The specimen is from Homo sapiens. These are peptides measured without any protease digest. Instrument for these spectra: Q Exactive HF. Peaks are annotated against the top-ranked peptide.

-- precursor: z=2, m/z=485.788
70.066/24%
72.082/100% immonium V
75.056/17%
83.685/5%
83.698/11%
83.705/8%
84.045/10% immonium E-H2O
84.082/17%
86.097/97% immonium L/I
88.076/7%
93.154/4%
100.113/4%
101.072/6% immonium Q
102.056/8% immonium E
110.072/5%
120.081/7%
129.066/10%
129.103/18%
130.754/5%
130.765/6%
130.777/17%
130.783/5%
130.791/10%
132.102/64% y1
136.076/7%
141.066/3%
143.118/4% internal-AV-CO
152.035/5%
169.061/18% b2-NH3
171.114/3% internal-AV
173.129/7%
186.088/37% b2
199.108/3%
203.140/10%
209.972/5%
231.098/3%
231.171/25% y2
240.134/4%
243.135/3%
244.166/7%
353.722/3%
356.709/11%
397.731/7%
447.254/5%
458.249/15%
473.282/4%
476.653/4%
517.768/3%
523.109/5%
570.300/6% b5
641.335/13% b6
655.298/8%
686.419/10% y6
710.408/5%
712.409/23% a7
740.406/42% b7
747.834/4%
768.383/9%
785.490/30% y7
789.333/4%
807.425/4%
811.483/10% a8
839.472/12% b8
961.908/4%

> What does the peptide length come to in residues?
9 residues in total.

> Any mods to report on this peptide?
None to report.

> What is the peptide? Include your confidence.
GQVERAVVI (confidence 99%)

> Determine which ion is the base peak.
Peak m/z 72.082 -> immonium V: the immonium ion of valine.